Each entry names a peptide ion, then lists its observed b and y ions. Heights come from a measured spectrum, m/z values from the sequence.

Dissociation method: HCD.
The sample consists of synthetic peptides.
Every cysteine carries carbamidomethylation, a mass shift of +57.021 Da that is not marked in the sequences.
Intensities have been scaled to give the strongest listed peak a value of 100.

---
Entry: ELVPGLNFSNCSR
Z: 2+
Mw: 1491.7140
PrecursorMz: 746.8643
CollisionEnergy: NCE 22
mz: [175.119, 243.134, 342.202, 422.182, 536.225, 576.267, 609.361, 623.257, 625.801, 723.404, 770.325, 870.472, 884.368, 997.452, 1054.474, 1151.526, 1250.595]
intensity: [1, 13, 8, 1, 1, 100, 2, 1, 9, 1, 2, 1, 4, 1, 1, 26, 1]
ann: ["y1", "b2", "b3", "y3", "y4", "y10++", "b6", "y5", "y11++", "b7", "y6", "b8", "y7", "y8", "y9", "y10", "y11"]

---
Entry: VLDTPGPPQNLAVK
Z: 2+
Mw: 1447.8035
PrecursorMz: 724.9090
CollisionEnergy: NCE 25
mz: [147.113, 213.160, 246.181, 317.218, 328.187, 429.234, 430.302, 433.758, 462.269, 510.795, 526.287, 544.345, 561.319, 583.309, 618.833, 672.404, 675.375, 680.361, 769.457, 777.414, 866.509, 905.473, 923.531, 1019.516, 1020.584, 1121.631, 1132.600, 1203.637, 1236.658, 1302.705, 1349.742]
intensity: [7, 20, 5, 7, 17, 49, 1, 7, 1, 100, 2, 2, 26, 4, 3, 1, 3, 1, 3, 1, 16, 1, 11, 1, 80, 4, 2, 2, 12, 2, 1]
ann: ["y1", "b2", "y2", "y3", "b3", "b4", "y4", "y8++", "y9++", "y10++", "b5", "y5", "y11++", "b6", "y12++", "y6", "y13++", "b7", "y7", "b8", "y8", "b9", "y9", "b10", "y10", "y11", "b11", "b12", "y12", "b13", "y13"]

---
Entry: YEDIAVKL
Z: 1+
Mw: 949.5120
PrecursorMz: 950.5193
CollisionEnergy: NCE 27
mz: [260.197, 293.113, 359.265, 408.140, 430.302, 521.224, 543.386, 592.261, 658.413, 691.330, 819.425]
intensity: [57, 16, 35, 77, 29, 30, 28, 100, 10, 73, 10]
ann: ["y2", "b2", "y3", "b3", "y4", "b4", "y5", "b5", "y6", "b6", "b7"]

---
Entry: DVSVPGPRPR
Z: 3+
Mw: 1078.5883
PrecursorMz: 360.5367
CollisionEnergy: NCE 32
mz: [175.119, 215.103, 263.166, 272.172, 291.677, 302.135, 340.204, 389.738, 433.254, 482.788, 525.326, 582.347, 679.400]
intensity: [9, 4, 1, 3, 3, 1, 100, 6, 45, 1, 1, 4, 21]
ann: ["y1", "b2", "y4++", "y2", "y5++", "b3", "y6++", "y7++", "y8++", "y9++", "y4", "y5", "y6"]

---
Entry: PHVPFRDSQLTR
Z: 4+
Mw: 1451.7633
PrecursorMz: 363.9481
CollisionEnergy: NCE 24
mz: [138.587, 175.119, 195.129, 235.119, 245.475, 276.167, 283.817, 312.828, 334.187, 355.514, 360.188, 367.708, 373.868, 389.251, 425.222, 431.240, 438.238, 468.738, 511.773, 532.767, 560.299, 719.368]
intensity: [1, 15, 3, 100, 1, 93, 4, 3, 32, 1, 2, 4, 1, 46, 11, 3, 5, 27, 5, 26, 4, 7]
ann: ["y2++", "y1", "y3++", "b2", "b6+++", "y2", "b7+++", "b8+++", "b3", "b9+++", "y6++", "b6++", "y9+++", "y3", "b7++", "b4", "y7++", "b8++", "y8++", "b9++", "y9++", "y6"]

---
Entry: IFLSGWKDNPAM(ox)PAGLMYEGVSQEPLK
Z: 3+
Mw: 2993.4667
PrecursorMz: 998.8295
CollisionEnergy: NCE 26
mz: [147.113, 261.160, 357.250, 374.244, 579.801, 615.319, 701.383, 704.377, 800.451, 809.911, 857.473, 883.429, 947.499, 986.515, 1061.542, 1149.579, 1229.631, 1239.096, 1280.619, 1368.146, 1376.667, 1450.725, 1521.762, 1618.815]
intensity: [28, 83, 54, 28, 16, 22, 84, 16, 25, 63, 89, 42, 16, 69, 59, 100, 20, 21, 34, 24, 58, 35, 16, 62]
ann: ["y1", "b2", "y3", "b3", "b10++", "b11++", "y6", "b6", "y7", "y15++", "y8", "y16++", "b8", "y9", "b9", "y10", "b11", "y22++", "y11", "b25++", "b12", "y13", "y14", "y15"]

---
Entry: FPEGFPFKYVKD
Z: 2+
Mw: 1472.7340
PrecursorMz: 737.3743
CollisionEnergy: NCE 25
mz: [245.128, 262.140, 361.208, 374.171, 431.193, 524.271, 557.274, 578.261, 606.808, 615.314, 663.840, 670.856, 822.382, 896.488, 950.477, 1043.556, 1100.578, 1113.540, 1212.609, 1229.620, 1326.673]
intensity: [21, 63, 13, 21, 17, 12, 7, 37, 14, 15, 99, 100, 5, 95, 15, 12, 36, 23, 96, 35, 7]
ann: ["b2", "y2", "y3", "b3", "b4", "y4", "b9++", "b5", "b10++", "y10++", "y11++", "b11++", "b7", "y7", "b8", "y8", "y9", "b9", "b10", "y10", "y11"]

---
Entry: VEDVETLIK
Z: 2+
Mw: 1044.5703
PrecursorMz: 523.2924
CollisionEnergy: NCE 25
mz: [147.113, 229.118, 260.197, 344.145, 443.214, 473.758, 474.329, 603.371, 702.440, 817.467, 946.509]
intensity: [18, 58, 5, 14, 3, 4, 7, 16, 12, 100, 34]
ann: ["y1", "b2", "y2", "b3", "b4", "y8++", "y4", "y5", "y6", "y7", "y8"]

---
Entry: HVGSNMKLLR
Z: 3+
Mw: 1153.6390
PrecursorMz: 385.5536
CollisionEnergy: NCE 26
mz: [175.119, 237.135, 265.195, 288.203, 294.156, 330.715, 381.188, 387.736, 401.287, 431.252, 434.229, 459.763, 495.231, 509.297, 529.382, 626.271, 660.423, 754.366, 774.465, 861.497, 918.519]
intensity: [23, 29, 6, 26, 1, 8, 5, 5, 100, 11, 2, 59, 33, 45, 50, 19, 9, 2, 3, 2, 7]
ann: ["y1", "b2", "y4++", "y2", "b3", "y5++", "b4", "y6++", "y3", "y7++", "b8++", "y8++", "b5", "y9++", "y4", "b6", "y5", "b7", "y6", "y7", "y8"]

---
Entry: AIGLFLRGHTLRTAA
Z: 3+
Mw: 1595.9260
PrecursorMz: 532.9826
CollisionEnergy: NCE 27
mz: [161.092, 185.128, 242.150, 316.690, 355.234, 385.219, 386.247, 418.241, 483.288, 491.781, 502.302, 531.325, 548.323, 621.857, 632.373, 678.399, 706.910, 754.446, 763.452, 826.453]
intensity: [1, 9, 4, 1, 1, 1, 1, 1, 1, 1, 1, 1, 3, 16, 2, 5, 100, 1, 2, 1]
ann: ["y2", "b2", "b3", "y6++", "b4", "y7++", "b7++", "y4", "b9++", "y9++", "b5", "y5", "y10++", "y11++", "y6", "y12++", "y13++", "b14++", "y14++", "y8"]

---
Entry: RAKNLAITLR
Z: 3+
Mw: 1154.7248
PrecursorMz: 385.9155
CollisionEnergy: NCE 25
mz: [175.119, 235.645, 251.671, 288.203, 292.187, 327.706, 343.732, 356.240, 384.248, 389.251, 434.772, 470.283, 502.335, 573.372, 583.367, 654.405, 686.456, 800.499]
intensity: [7, 4, 4, 6, 17, 17, 1, 11, 4, 58, 1, 14, 100, 61, 8, 12, 9, 1]
ann: ["y1", "b4++", "y4++", "y2", "b5++", "b6++", "y6++", "b3", "b7++", "y3", "b8++", "b4", "y4", "y5", "b5", "b6", "y6", "y7"]